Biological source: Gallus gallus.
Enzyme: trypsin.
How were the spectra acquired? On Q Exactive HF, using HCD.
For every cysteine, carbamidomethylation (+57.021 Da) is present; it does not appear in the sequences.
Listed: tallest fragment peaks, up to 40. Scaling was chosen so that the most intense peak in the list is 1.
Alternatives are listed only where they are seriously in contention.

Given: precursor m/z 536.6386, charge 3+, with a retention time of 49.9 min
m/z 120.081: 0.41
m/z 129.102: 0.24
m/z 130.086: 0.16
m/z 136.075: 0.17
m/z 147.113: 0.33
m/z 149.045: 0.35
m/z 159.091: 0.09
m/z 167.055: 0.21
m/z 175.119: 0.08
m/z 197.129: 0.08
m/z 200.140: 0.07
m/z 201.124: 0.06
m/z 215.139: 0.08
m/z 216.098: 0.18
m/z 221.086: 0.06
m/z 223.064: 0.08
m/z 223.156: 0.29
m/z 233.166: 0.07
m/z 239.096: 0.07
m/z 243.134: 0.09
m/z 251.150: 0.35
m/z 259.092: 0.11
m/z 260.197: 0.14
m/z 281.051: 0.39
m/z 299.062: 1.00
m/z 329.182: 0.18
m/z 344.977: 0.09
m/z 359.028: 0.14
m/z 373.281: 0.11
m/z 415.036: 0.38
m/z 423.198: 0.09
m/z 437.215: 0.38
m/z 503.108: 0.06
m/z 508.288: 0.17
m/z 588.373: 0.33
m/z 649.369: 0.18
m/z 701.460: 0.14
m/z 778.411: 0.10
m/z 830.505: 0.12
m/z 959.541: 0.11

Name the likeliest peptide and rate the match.
HIADVIEEISQLLK
How sure: confident

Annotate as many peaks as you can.
147.113 y1+, 260.197 y2+, 373.281 y3+, 588.373 y5+, 701.460 y6+, 830.505 y7+, 959.541 y8+, 251.150 b2+, 437.215 b4+, 649.369 b6+, 778.411 b7+, 129.102 y1-H2O+, 130.086 y1-NH3+, 223.156 a2+, 329.182 internal ISQ